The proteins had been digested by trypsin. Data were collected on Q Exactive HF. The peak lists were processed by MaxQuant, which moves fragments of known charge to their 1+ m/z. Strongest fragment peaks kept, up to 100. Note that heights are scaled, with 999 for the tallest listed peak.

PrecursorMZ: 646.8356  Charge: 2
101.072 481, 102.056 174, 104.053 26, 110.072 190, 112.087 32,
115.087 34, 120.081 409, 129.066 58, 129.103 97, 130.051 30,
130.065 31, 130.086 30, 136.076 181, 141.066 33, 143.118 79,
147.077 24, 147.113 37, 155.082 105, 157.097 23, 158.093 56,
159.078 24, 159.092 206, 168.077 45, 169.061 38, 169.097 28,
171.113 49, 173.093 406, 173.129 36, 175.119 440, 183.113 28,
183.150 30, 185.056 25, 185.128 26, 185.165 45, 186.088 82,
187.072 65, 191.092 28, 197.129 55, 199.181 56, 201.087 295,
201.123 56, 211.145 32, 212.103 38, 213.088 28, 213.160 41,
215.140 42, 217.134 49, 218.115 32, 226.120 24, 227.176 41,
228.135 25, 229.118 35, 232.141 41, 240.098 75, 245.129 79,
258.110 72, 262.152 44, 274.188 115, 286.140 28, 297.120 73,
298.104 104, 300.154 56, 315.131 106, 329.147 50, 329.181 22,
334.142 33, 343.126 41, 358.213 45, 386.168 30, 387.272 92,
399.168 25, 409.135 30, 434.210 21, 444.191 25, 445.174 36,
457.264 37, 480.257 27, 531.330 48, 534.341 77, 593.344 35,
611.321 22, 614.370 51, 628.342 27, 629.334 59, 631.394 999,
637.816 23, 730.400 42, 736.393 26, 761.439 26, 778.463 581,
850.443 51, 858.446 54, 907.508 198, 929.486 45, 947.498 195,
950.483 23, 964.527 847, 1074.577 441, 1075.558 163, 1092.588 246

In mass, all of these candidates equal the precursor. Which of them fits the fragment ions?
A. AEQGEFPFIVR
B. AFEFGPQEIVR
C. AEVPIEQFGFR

AEQGEFPFIVR, choice A.

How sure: 99%
Fragment assignments: 101.072: imm Q; 102.056: imm E; 112.087: imm R-NH3; 120.081: imm F; 158.093: y1-NH3; 159.078: internal GE-CO; 169.061: internal GE-H2O; 173.093: a2; 175.119: y1; 185.165: internal IV-CO; 186.088: internal QG; 187.072: internal GE; 201.087: b2; 213.160: internal IV; 217.134: internal FP-CO; 240.098: internal EQ-H2O; 245.129: internal FP; 258.110: internal EQ; 274.188: y2; 297.120: internal EQG-H2O; 315.131: internal EQG; 329.147: b3; 334.142: internal GEF; 358.213: internal PFI; 386.168: b4; 387.272: y3; 534.341: y4; 611.321: y10 2+; 614.370: y5-NH3; 631.394: y5; 761.439: y6-NH3; 778.463: y6; 907.508: y7; 947.498: y8-NH3; 964.527: y8; 1074.577: y9-H2O; 1075.558: y9-NH3; 1092.588: y9